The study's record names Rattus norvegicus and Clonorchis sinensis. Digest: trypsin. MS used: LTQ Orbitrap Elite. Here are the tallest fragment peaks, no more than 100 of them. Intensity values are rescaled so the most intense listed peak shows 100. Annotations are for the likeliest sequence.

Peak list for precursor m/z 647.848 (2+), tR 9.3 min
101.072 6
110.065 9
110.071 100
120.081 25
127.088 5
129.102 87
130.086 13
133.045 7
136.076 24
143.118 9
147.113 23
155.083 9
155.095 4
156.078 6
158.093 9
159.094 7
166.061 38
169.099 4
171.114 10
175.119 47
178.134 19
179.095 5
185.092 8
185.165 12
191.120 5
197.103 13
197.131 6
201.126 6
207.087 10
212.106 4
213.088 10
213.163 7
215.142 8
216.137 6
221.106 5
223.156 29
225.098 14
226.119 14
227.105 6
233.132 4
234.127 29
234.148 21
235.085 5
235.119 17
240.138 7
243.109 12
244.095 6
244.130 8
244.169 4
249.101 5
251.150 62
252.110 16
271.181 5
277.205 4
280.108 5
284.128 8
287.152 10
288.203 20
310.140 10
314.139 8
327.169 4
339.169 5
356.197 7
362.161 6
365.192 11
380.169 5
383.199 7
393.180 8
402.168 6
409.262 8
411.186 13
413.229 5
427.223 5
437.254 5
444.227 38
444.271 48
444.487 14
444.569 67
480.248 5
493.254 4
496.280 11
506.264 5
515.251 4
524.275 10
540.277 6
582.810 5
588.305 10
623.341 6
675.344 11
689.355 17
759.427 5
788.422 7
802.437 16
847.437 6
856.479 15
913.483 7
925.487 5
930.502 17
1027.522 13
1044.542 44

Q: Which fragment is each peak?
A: y1 +R at 175.119, y2 +L at 288.203, y5 +GNE at 588.305, y6 +T at 689.355, y7 +L at 802.437, y8 +Q at 930.502, y9 +N at 1044.542, b2 +LH at 251.150, b3 +N at 365.192, b4 +Q at 493.254, y1-17 at 158.093, y2-17 at 271.181, y8-17 at 913.483, y9-17 at 1027.522, a2 at 223.156, HNQ internal at 380.169, imm(Q) at 101.072, imm(H) at 110.071

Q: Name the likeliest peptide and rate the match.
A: LHNQLTGNELR - 99%